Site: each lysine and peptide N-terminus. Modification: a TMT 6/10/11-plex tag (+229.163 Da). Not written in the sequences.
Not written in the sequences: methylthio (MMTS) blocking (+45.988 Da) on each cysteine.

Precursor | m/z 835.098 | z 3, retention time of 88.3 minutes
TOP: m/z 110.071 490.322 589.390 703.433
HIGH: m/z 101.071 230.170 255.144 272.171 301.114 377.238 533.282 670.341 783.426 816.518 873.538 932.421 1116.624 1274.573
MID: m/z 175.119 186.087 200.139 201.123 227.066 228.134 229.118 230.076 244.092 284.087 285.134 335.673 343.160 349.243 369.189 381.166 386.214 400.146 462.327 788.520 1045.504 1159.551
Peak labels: 175.119 is y1; 272.171 is y2; 386.214 is y3; 533.282 is y4; 670.341 is y5; 335.673 is y5^2+; 783.426 is y6; 932.421 is y7; 1045.504 is y8; 1159.551 is y9; 1274.573 is y10; 377.238 is b1; 490.322 is b2; 589.390 is b3; 703.433 is b4; 816.518 is b5; 873.538 is b6; 1116.624 is b8; 255.144 is y2-17; 369.189 is y3-17; 349.243 is a1; 462.327 is a2; 788.520 is a5; 186.087 is internal GQ; 200.139 is internal NL-28; 201.123 is internal DI-28; 228.134 is internal NL; 229.118 is internal DI; 230.076 is internal DN; 244.092 is internal QD; 285.134 is internal HF; 301.114 is internal GQD; 343.160 is internal IDN; 400.146 is internal CLH; 101.071 is imm Q; 110.071 is imm H; 230.170 is cleaved tag
Likeliest peptide: FIVNLGQDIDNLCLHFNPR [0.99]
Mods: only the fixed ones; Share of listed intensity explained: 97%; Bond coverage: 17 of 18; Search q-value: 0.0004; Organism: Oryctolagus cuniculus; Precursor neutral mass: 2502.272 Da; Order taken from the database: Q7-D8

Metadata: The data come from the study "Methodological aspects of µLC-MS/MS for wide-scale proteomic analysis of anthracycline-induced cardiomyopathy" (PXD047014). The sample was obtained from Oryctolagus cuniculus. Recorded for this sample: strain: New Zealand White; material: left ventricular myocardium; tmt channels: daunorubicin-treated and saline control, 3 animals each. The sample was digested using trypsin. Recorded with HCD fragmentation (instrument: Q Exactive).